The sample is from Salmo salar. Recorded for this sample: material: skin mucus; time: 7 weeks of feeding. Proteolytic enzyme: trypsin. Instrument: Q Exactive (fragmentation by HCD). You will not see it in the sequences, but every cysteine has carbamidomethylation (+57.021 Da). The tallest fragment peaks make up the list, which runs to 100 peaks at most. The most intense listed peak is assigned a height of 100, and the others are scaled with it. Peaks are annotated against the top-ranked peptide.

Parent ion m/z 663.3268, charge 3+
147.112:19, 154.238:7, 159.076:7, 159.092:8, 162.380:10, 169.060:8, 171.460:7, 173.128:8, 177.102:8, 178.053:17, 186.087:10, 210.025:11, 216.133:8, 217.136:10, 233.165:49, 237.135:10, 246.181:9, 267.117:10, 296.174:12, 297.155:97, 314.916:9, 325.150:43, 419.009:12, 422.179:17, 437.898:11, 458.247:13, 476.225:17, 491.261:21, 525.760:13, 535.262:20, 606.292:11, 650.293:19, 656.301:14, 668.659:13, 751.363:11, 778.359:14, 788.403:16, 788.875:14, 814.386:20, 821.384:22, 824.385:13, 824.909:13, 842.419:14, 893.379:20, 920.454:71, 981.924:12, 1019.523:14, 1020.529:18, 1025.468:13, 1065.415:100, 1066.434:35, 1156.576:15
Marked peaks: 147.112 is y1 +K, 246.181 is y2 +V, 491.261 is y4 +MN, 606.292 is y5 +D, 821.384 is y7 +TN, 920.454 is y8 +V, 1019.523 is y9 +V, 1156.576 is y10 +H, 186.087 is b2 +QG, 169.060 is b2-NH3, 325.150 is b4-NH3, 814.386 is b9-H2O, 476.225 is b10-H2O++, 525.760 is b11-H2O++
Proposed sequence: QGGVASGFQHVVTNDMNVK
How sure: very strong, 99%
Explained intensity: 30% | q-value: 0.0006 | Species: Salmo salar | Neutral mass: 1986.959 Da